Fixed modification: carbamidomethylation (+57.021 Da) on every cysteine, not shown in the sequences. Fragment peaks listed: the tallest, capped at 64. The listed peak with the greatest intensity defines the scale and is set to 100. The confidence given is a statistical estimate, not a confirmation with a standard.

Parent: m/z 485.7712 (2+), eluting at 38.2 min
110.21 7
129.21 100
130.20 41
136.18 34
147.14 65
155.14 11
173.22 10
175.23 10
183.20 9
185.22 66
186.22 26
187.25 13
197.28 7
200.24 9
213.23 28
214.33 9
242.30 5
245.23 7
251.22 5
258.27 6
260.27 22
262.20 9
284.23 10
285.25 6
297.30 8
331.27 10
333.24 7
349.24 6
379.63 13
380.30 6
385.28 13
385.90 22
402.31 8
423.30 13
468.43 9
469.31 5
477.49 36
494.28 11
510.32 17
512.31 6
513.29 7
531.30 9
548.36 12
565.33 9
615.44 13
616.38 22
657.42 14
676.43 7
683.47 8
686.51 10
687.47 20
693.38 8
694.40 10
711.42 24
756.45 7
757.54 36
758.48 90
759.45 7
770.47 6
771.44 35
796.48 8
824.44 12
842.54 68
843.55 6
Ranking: {"KANFSYLK": 0.99}
Modifications: none; Calculated mass: 969.5284 Da; Mass error: -0.5 ppm; Measured neutral mass: 969.528 Da
Interpreted peaks: 147.14 y1, 260.27 y2, 423.30 y3, 510.32 y4, 657.42 y5, 771.44 y6, 842.54 y7, 200.24 b2, 548.36 b5, 711.42 b6, 824.44 b7, 129.21 y1-H2O, 242.30 y2-H2O, 183.20 b2-NH3, 297.30 b3-NH3, 531.30 b5-NH3, 693.38 b6-H2O, 694.40 b6-NH3, 796.48 a7, 136.18 Y immonium, 843.55 y7 isotope

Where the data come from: The biological source of the sample is Salmonella phage SPN3US. Peptides were produced with trypsin as the protease. Note that the instrument was Orbitrap Fusion Lumos. MS2 resolution: low (0.5 m/z tolerance).